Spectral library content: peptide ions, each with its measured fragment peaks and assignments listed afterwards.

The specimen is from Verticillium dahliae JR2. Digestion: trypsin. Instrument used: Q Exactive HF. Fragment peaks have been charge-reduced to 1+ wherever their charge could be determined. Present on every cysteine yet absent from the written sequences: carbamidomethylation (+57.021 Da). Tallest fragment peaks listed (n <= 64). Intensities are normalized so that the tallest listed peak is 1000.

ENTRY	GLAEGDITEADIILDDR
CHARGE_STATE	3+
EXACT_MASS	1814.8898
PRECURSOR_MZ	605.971
mass, Intensity, ion
129.102, 39, 
135.615, 33, 
143.118, 426, a2
171.113, 264, b2
173.092, 38, int. AE-CO
175.120, 474, y1
175.989, 42, 
185.732, 33, 
187.071, 45, int. EG
199.180, 56, int. II-CO
201.087, 71, int. AE
201.123, 130, 
203.049, 34, 
227.176, 55, int. II
231.099, 39, int. TE
242.150, 70, b3
258.108, 51, int. AEG
290.118, 39, 
290.146, 706, y2
298.102, 51, 
369.179, 50, 
371.188, 31, b4
373.132, 80, 
405.173, 340, y3
498.218, 42, 
518.257, 779, y4
530.244, 42, 
543.235, 52, b6
631.341, 1000, y5
656.330, 118, b7
744.422, 169, y6
745.405, 46, 
859.451, 263, y7
886.411, 54, b9
930.489, 54, y8
1072.489, 54, b11
1073.469, 43, 
1160.579, 56, y10
1206.757, 38, 
1570.078, 59, 
1570.545, 79, 
$$$$
Probability: 99%

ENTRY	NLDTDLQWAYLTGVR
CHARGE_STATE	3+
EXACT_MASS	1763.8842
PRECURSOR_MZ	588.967
mass, Intensity, ion
129.066, 15, 
129.103, 30, 
130.065, 232, 
132.081, 75, 
136.076, 265, imm Y
155.118, 52, 
158.093, 39, y1-NH3
159.092, 684, imm W
170.061, 20, 
175.119, 130, y1
183.113, 75, 
187.087, 52, 
189.088, 15, int. DT-CO
199.072, 37, int. DT-H2O
200.140, 400, a2
201.124, 59, int. LD-CO
207.113, 59, int. AY-CO
211.108, 35, b2-NH3
217.082, 46, int. DT
228.134, 186, b2
229.118, 44, int. LD
230.128, 36, int. WA-CO
235.108, 20, int. AY
242.149, 40, int. LQ
249.160, 98, 
258.122, 19, int. WA
274.187, 33, y2
314.099, 52, int. DTD-H2O
314.181, 34, y3-NH3
330.167, 17, int. LDT
331.209, 159, y3
332.108, 112, int. DTD
343.162, 70, b3
415.230, 37, y4-NH3
417.198, 19, 
427.185, 20, b4-NH3
432.257, 445, y4
444.209, 41, b4
445.193, 54, int. LDTD
455.181, 34, 
502.263, 14, 
524.206, 18, 
535.259, 17, 
541.226, 33, b5-H2O
545.250, 16, 
545.341, 424, y5
555.244, 19, 
559.234, 125, b5
573.252, 20, 
655.293, 44, b6-NH3
656.312, 20, 
672.315, 61, b6
691.381, 19, y6-NH3
708.406, 1000, y6
779.441, 519, y7
783.355, 59, b7-NH3
800.379, 130, b7
854.412, 19, 
965.522, 447, y8
1057.485, 17, b9
1076.557, 17, y9-NH3
1093.576, 50, y9
1481.727, 117, 
1563.701, 15, 
$$$$
Probability: 99%

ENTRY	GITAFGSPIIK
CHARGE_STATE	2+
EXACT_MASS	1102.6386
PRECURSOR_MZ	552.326
mass, Intensity, ion
81.491, 20, 
84.045, 107, 
84.081, 119, imm K-NH3
86.097, 587, imm L/I
101.071, 104, 
102.055, 34, 
110.071, 113, 
120.081, 461, imm F
129.102, 204, y1-H2O
130.086, 93, y1-NH3
136.076, 129, 
143.118, 1000, a2
145.061, 20, int. GS
145.097, 450, int. TA-CO
147.113, 203, y1
155.081, 39, int. TA-H2O
159.093, 23, 
162.644, 20, 
171.113, 457, b2
173.092, 405, int. TA
173.128, 26, 
175.119, 104, 
175.214, 24, 
183.149, 85, int. PI-CO
185.091, 28, int. SP
185.164, 92, 
187.108, 27, 
187.145, 39, int. IT-CO
191.118, 23, int. AF-CO
197.128, 41, int. IT-H2O
199.180, 21, int. II-CO
211.144, 128, int. PI
213.160, 21, 
215.139, 27, int. IT
219.113, 24, int. AF
219.149, 22, 
224.104, 26, 
227.136, 61, 
227.176, 23, int. II
228.136, 24, 
254.150, 478, b3-H2O
260.196, 204, y2
272.159, 258, b3
297.192, 108, 
324.227, 36, int. PII
325.188, 350, b4-H2O
343.198, 81, b4
355.197, 109, int. GSPI
381.236, 39, y7++
458.251, 25, 
468.281, 28, 
470.334, 352, y4
472.248, 21, 
502.265, 77, 
557.363, 44, y5
589.283, 23, 
596.374, 26, y6-H2O
614.385, 616, y6
761.456, 967, y7
832.494, 355, y8
933.552, 186, y9
934.535, 40, 
$$$$
Probability: 99%